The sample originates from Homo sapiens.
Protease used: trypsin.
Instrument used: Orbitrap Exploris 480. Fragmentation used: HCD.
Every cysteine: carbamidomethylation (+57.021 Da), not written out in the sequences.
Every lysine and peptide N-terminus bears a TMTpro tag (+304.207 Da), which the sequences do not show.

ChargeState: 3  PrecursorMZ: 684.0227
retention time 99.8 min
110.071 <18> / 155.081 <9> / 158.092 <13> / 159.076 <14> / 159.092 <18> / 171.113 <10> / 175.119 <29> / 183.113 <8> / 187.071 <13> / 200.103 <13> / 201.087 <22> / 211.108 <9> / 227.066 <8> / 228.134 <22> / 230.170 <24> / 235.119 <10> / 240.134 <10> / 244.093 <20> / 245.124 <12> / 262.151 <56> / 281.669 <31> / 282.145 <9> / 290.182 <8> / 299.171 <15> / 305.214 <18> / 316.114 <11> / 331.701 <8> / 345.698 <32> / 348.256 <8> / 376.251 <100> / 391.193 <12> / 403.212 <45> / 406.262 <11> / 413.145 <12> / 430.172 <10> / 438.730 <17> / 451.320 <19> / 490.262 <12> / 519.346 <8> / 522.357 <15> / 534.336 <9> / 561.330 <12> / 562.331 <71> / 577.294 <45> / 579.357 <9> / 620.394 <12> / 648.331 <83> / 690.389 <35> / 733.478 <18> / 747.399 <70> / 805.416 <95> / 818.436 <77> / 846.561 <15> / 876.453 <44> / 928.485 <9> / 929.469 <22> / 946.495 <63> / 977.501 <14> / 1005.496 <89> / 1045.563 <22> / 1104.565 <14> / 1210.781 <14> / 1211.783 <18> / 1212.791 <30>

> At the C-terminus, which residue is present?
Arginine (R).

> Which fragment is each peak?
158.092 y1-NH3, 159.076 internal AS, 159.092 Imm-W, 171.113 internal AV, 175.119 y1, 187.071 internal DA, 200.103 internal QA, 201.087 internal AE, 228.134 internal VQ, 244.093 internal QD, 245.124 y2-NH3, 262.151 y2, 299.171 internal VQA, 305.214 tag ion, 316.114 internal DAE, 348.256 a1, 376.251 b1, 391.193 y3, 430.172 internal WQD, 490.262 y4, 534.336 a2, 562.331 b2, 577.294 y5, 648.331 y6, 690.389 b3, 747.399 y7, 805.416 b4, 818.436 y8, 876.453 b5, 928.485 y9-H2O, 929.469 y9-NH3, 946.495 y9, 977.501 a6, 1005.496 b6, 1045.563 y10, 1104.565 b7

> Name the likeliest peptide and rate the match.
AWQDAEVQAVASVESR
Confidence in the match: almost certain, 99%
Runners-up: none close

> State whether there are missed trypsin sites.
No missed cleavages.

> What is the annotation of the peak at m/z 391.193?
The peak at m/z 391.193 is assigned to y3, which represents the last 3 residues (ESR), charge 1+.